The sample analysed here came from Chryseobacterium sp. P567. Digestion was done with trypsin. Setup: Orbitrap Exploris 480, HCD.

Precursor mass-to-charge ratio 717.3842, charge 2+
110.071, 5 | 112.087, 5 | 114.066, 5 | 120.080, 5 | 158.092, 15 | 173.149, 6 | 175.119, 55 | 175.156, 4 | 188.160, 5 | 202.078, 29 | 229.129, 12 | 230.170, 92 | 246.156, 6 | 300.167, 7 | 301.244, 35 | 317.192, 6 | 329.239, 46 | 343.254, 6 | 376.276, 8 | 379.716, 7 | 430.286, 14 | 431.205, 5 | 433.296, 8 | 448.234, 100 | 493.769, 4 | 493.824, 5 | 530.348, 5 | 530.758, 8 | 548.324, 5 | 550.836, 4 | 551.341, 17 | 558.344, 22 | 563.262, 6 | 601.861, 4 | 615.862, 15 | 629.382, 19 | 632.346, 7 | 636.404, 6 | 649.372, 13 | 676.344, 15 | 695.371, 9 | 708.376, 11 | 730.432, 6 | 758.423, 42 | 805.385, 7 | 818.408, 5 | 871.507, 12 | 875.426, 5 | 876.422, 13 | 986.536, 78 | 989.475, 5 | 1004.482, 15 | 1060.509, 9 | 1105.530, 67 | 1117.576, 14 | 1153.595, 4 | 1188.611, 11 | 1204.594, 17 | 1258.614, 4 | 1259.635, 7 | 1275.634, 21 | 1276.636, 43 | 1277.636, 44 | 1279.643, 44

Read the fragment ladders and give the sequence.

Taking the precursor at m/z 717.3842 with its charge of 2+, we get a neutral mass of 1432.754 Da.

y series | from C-terminus | start H2O + H+ (19.018):
y1 175.119: +156.101 = R
y2 246.156: +71.037 = A
y3 317.192: +71.036 = A
y4 448.234: +131.042 = M
y5 563.262: +115.028 = D
y6 676.344: +113.082 = L/I
y7 805.385: +129.041 = E
y8 876.422: +71.037 = A
y9 1004.482: +128.060 = Q
y10 1105.530: +101.048 = T
What is left from the last y ion to MH+: 328.23 = V with the terminal +229.16

b ladder from the N-terminus, baseline proton = 1.007:
b1 329.239: +328.232 = V with the terminal +229.16
b2 430.286: +101.047 = T
b3 558.344: +128.058 = Q
b4 629.382: +71.038 = A
b5 758.423: +129.041 = E
b6 871.507: +113.084 = L/I
b7 986.536: +115.029 = D
b8 1117.576: +131.040 = M
b9 1188.611: +71.035 = A
Gap between the last b ion and the whole peptide (MH+, less water): 227.14 = a gap, perhaps A + R, or L/I + N, or Q + V

(+229.16)-VTQAEIDMAAR matches; calculated mass 1432.755 Da. The masses do not tell L from I, so that choice is not read from the ladders.

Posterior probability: 99%
Identified fragments: Imm-R-NH3 at 112.087; y1-NH3 at 158.092; y1 at 175.119; y2-NH3 at 229.129; intact tag at 230.170; y2 at 246.156; y3-NH3 at 300.167; a1 at 301.244; y3 at 317.192; b1 at 329.239; b2 at 430.286; y4-NH3 at 431.205; y4 at 448.234; a3 at 530.348; b3 at 558.344; y5 at 563.262; b4 at 629.382; y6 at 676.344; precursor-H2O 2+ at 708.376; a5 at 730.432; b5 at 758.423; y7 at 805.385; b6 at 871.507; y8 at 876.422; b7 at 986.536; y9 at 1004.482; y10 at 1105.530; b8 at 1117.576; b9 at 1188.611